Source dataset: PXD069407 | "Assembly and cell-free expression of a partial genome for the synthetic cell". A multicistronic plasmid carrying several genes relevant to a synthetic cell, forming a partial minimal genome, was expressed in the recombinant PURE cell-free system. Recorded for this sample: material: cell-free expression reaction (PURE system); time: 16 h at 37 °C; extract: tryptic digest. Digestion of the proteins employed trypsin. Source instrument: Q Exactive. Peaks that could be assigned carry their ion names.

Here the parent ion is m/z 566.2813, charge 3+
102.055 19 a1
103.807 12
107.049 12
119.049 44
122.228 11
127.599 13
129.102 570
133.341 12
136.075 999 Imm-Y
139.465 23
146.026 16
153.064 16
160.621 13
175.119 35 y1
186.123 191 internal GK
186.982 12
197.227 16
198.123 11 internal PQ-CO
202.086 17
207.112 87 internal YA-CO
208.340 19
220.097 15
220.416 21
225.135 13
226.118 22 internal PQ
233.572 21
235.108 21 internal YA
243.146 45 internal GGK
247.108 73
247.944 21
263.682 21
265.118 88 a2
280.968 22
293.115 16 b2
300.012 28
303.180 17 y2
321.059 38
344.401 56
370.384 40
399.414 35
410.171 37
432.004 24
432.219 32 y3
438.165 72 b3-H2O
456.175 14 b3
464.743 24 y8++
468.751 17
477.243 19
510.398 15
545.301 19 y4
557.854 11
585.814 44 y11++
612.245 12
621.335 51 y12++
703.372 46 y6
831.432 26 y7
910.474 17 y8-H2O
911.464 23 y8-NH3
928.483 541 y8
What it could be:
#1 EYYAGGKPQGTIEQR - 0.99
Modified residues: none
Chemical formula: C74H113N21O25
Share of listed intensity explained: 65%
Bonds covered: 10 of 14
From protein: Primer terminal protein (3, P03681)
Position in protein: 116-130
Precursor neutral mass: 1695.822 Da